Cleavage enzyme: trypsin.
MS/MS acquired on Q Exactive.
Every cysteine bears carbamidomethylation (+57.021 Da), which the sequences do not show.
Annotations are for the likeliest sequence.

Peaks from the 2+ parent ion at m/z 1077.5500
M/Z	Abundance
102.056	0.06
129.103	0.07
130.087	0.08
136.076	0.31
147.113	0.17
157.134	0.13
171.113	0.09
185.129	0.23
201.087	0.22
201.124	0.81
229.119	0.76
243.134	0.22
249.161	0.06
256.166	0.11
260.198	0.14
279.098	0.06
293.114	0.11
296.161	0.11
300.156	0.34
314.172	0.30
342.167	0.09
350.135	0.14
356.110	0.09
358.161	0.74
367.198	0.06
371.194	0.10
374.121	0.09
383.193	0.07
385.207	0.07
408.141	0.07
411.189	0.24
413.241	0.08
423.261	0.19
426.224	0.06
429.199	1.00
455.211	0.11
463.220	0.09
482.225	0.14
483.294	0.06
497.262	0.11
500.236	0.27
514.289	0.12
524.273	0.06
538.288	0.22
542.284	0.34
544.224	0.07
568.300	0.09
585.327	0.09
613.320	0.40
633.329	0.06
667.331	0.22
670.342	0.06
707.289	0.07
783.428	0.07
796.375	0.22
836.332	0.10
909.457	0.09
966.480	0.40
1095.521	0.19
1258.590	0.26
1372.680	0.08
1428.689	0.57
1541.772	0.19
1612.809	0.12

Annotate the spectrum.
immonium E: 102.056
y1-H2O: 129.103
y1-NH3: 130.087
immonium Y: 136.076
y1: 147.113
internal AL-CO: 157.134
internal IG: 171.113
internal AL: 185.129
internal EA: 201.087
a2: 201.124
b2: 229.119
internal LE: 243.134
internal ALA: 256.166
y2: 260.198
internal DY: 279.098
internal YE: 293.114
internal LEA-H2O: 296.161
internal EGL: 300.156
internal LEA: 314.172
internal YEG: 350.135
internal EED-H2O: 356.110
b3: 358.161
internal EED: 374.121
internal EALA: 385.207
internal EDY: 408.141
b4-H2O: 411.189
y3: 423.261
b4: 429.199
internal GLYE: 463.220
a5: 514.289
b5-H2O: 524.273
y4: 538.288
b5: 542.284
a6: 585.327
b6: 613.320
y5: 667.331
b8: 783.428
y6: 796.375
y7: 909.457
y8: 966.480
y9: 1095.521
y10: 1258.590
y12: 1428.689
y13: 1541.772
y14: 1612.809

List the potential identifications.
{"DLEALAIGLYEGLEEDYLK": "99%"}

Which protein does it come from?
Tryptophanase (tnaA, A0AAE6M6Z0, Treponema phagedenis), residues 300 to 318.

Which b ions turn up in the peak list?
b2, b3, b4, b5, b6 and b8.

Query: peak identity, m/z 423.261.
You are looking at y3 at m/z 423.261, which corresponds to the last 3 residues (YLK), charge 1+.

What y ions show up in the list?
y1, y2, y3, y4, y5, y6, y7, y8, y9, y10, y12, y13 and y14.